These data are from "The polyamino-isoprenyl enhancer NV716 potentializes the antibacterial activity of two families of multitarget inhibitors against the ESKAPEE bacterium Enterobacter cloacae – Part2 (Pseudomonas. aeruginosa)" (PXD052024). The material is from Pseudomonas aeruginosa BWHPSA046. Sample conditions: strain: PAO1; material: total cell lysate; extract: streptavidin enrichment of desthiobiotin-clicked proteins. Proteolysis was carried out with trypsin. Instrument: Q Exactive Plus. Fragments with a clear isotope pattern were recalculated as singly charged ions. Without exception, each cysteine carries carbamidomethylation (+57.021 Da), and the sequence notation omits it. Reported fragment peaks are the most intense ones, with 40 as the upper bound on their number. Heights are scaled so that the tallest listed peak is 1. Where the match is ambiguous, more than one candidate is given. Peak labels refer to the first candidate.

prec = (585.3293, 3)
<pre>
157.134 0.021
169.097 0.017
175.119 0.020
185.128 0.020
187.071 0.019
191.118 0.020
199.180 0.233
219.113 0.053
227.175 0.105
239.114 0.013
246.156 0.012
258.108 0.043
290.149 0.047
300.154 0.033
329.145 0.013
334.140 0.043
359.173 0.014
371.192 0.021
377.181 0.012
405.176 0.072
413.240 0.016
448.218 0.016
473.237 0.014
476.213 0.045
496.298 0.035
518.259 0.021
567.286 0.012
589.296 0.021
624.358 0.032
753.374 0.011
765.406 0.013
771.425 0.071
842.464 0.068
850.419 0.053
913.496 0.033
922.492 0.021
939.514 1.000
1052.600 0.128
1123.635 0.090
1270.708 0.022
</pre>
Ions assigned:
| m/z | ion |
|---|---|
| 939.51 | y(8) |
| 199.18 | a(2) |
| 1052.60 | y(9) |
| 227.18 | b(2) |
| 1123.64 | y(10) |
| 405.18 | internal ADAF |
| 771.43 | y(6) |
| 842.46 | y(7) |
| 219.11 | internal AF |
| 290.15 | internal AFA |
| 258.11 | internal ADA |
| 334.14 | internal DAF |
| 496.30 | y(4) |
| 300.15 | internal LAD |
| 624.36 | y(5) |
| 1270.71 | y(11) |
| 922.49 | y(8)-NH3 |
| 157.13 | internal LA-CO |
| 371.19 | internal LADA |
| 185.13 | internal LA |
| 175.12 | y(1) |
| 191.12 | internal AF-CO |
| 187.07 | internal AD |
| 169.10 | internal PA |
| 413.24 | b(4) |
| 246.16 | y(2) |
Best match: LLADAFALPAFQHLAR, probability 99%
PTMs: none; Explained intensity: 89%; Bonds covered: 12 of 15; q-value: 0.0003; Measured neutral mass: 1752.966 Da